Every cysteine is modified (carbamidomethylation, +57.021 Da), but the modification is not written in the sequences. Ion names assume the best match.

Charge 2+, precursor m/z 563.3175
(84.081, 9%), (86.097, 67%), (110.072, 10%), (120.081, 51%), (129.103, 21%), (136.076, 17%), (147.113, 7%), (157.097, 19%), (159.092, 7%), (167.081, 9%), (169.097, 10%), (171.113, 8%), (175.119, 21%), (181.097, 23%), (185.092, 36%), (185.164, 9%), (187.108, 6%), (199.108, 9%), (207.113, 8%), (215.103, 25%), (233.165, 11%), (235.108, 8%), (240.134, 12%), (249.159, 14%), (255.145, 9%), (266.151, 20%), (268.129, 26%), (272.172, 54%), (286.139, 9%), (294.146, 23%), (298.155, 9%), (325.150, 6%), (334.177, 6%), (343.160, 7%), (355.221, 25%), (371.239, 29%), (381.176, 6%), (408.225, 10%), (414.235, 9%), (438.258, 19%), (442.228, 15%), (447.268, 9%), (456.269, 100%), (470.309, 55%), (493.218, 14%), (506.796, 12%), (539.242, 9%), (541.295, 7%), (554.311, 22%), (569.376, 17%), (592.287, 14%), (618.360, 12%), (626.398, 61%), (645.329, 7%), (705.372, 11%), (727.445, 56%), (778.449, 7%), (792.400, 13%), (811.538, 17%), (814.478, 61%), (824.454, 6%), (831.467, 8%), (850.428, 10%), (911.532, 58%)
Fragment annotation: y1 at 175.119, y2 at 272.172, y3 at 371.239, y4 at 470.309, y5 at 569.376, y6 at 626.398, y7 at 727.445, y8 at 814.478, y9 at 911.532, y9++ at 456.269, y10++ at 506.796, b2 at 215.103, y2-NH3 at 255.145, y7-H2O++ at 355.221, y9-H2O++ at 447.268, b3-H2O at 294.146, b4-H2O at 381.176, b6-H2O at 539.242, a2 at 187.108, parent-H2O++ at 554.311, int GV-CO at 129.103, int GV at 157.097, int PS-H2O at 167.081, int TP-CO at 171.113, int TP-H2O at 181.097, int PS at 185.092, int TP at 199.108, int TPS-H2O at 268.129, int TPS at 286.139, int PSTG at 343.160, int PSTGV at 442.228, int PSTGVV at 541.295
Peptide call: (+42.01)-ATPSTGVVVPR
Confidence: high, 99%
Modifications: acetylation on the N-terminus
Formula: C49H84N14O16
Mass error: +1.3 ppm
Intensity explained: 66%
Protein match: UBC core domain-containing protein (PSYICH_LOCUS12463, A0A9P0D8U9)
Position in protein: 2-12

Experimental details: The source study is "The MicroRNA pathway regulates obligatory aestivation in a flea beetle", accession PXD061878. The analysed material came from Psylliodes chrysocephalus. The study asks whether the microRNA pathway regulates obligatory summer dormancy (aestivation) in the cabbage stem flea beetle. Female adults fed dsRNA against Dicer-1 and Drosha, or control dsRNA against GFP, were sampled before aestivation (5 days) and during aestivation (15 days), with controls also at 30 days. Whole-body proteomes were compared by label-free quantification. Conditions of this sample: material: whole body, adult females (pool of 4). Cleavage enzyme: trypsin. Run on Q Exactive, fragmented with HCD.